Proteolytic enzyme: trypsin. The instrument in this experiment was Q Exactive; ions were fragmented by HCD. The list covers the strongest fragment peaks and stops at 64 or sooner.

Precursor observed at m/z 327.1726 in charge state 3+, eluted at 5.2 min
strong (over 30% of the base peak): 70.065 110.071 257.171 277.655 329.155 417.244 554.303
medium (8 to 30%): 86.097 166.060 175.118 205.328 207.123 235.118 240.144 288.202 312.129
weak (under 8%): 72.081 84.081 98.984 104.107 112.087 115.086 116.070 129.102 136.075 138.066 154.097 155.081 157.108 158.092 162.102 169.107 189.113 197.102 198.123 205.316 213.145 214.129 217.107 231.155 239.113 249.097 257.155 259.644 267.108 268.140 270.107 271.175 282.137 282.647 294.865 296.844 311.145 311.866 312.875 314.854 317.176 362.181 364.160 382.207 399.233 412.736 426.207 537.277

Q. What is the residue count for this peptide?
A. Number of residues: 8.

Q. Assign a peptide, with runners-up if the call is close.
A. RGDPHELR
Confidence in the match: confident
Close rivals: none in contention

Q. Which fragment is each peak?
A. b3 = 329.155; immonium P = 70.065; y4++ = 277.655; y3 = 417.244; y4 = 554.303; immonium H = 110.071; y2 = 288.202; int PH = 235.118; y1 = 175.118; immonium L/I = 86.097; b3-NH3 = 312.129; int PH-CO = 207.123; int HE = 267.108; b2 = 214.129; immonium R-NH3 = 112.087; y1-NH3 = 158.092; y1-H2O = 157.108; b2-NH3 = 197.102; b4 = 426.207; y3-H2O = 399.233; b3-H2O = 311.145; y5-H2O++ = 317.176; y4-NH3 = 537.277; int GDP = 270.107; y2-NH3 = 271.175; int PHE = 364.160; int HE-H2O = 249.097; int HE-CO = 239.113; b5++ = 282.137